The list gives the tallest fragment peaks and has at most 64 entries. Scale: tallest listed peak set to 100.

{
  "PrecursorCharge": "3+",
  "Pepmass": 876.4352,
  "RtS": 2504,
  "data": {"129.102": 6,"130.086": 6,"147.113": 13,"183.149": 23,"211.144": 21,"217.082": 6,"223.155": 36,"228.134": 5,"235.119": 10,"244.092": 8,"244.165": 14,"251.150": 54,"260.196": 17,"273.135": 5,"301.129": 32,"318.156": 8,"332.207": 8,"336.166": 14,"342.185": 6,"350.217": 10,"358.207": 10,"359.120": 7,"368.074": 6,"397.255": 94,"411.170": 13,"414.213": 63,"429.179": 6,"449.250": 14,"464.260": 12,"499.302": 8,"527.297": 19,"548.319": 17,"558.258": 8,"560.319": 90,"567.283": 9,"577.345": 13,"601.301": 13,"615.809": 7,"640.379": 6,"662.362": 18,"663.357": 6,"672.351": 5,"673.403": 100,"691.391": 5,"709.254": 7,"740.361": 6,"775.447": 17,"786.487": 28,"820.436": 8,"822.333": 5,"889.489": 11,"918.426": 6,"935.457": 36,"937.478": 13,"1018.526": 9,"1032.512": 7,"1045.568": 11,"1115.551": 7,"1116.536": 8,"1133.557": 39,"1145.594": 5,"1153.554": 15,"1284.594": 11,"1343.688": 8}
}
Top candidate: TPHLVNLNEDPLMSEC(triox)LLYHIK, fairly high
Chemical formula: C115H183N29O37S2
Mass error: +2.5 ppm
Backbone bonds with an ion: 18 of 21
From protein: Kinesin-like protein KIF1C (KIF1C, O43896)
Position in protein: 498-519
Protein's organism: Homo sapiens
Stretches of unproven order: T1-H3, S14-E15
Identified fragments: 147.113 y1, 260.196 y2, 397.255 y3, 560.319 y4, 673.403 y5, 786.487 y6, 937.478 y7, 1153.554 y9, 1284.594 y10, 336.166 b3, 449.250 b4, 548.319 b5, 662.362 b6, 775.447 b7, 889.489 b8, 1018.526 b9, 1133.557 b10, 567.283 b10++, 615.809 b11++, 1343.688 b12, 672.351 b12++, 129.102 y1-H2O, 130.086 y1-NH3, 318.156 b3-H2O, 1115.551 b10-H2O, 1116.536 b10-NH3, 183.149 PL-CO internal, 211.144 PL internal, 217.082 SE internal, 223.155 HL-CO internal, 228.134 NL internal, 235.119 PH internal, 244.092 NE internal, 251.150 HL internal, 273.135 YH-CO internal, 301.129 YH internal, 342.185 PLM internal, 350.217 HLV internal, 359.120 NED internal, 368.074 SEC(triox) internal, 414.213 LYH internal, 464.260 HLVN internal, 527.297 LLYH internal, 558.258 PLMSE internal, 709.254 PLMSEC(triox) internal

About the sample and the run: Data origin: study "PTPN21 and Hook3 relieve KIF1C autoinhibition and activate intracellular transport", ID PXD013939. Source species: Homo sapiens. Proteins were cut into peptides with trypsin. Acquisition was done on Orbitrap Fusion.